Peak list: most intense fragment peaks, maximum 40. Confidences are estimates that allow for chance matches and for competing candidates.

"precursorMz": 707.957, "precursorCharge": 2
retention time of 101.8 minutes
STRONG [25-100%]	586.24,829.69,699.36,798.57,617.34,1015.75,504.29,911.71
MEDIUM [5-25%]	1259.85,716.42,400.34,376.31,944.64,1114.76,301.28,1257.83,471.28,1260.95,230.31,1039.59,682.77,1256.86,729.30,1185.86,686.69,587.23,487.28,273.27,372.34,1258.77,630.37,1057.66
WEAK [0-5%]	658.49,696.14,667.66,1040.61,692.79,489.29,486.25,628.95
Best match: [+229.1629]-AVADIVIQK[+229.1629]
How sure: 0.99
Next best: none found
Chemical formula: C59[13C]8H117N13[15N]2O17; Calculated mass: 1413.8961 Da; Species: Paratrimastix pyriformis; Residues the ladder does not order: none
Peak assignments: 376.31 y1; 504.29 y2; 617.34 y3; 716.42 y4; 829.69 y5; 944.64 y6; 1015.75 y7; 1114.76 y8; 301.28 b1; 400.34 b2; 471.28 b3; 586.24 b4; 798.57 b6; 911.71 b7; 1039.59 b8; 486.25 y2-H2O; 487.28 y2-NH3; 273.27 a1; 372.34 a2; 587.23 b4 iso1; 1040.61 b8 iso1

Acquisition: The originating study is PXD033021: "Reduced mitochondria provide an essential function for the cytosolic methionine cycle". The sample analysed here came from Paratrimastix pyriformis. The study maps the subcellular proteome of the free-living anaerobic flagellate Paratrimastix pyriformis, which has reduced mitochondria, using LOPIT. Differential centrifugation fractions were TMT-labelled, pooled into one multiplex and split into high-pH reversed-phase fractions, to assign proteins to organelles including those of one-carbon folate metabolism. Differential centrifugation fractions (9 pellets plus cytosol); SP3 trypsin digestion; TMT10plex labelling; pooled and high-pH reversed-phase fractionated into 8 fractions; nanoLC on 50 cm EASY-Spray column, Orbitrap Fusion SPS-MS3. Experimental condition: material: cells; tmt channels: differential centrifugation subcellular fractions (LOPIT). Digestion enzyme: trypsin. Spectra from Orbitrap Fusion, fragmentation method CID. The fragment scans are low resolution (about ±0.5 m/z).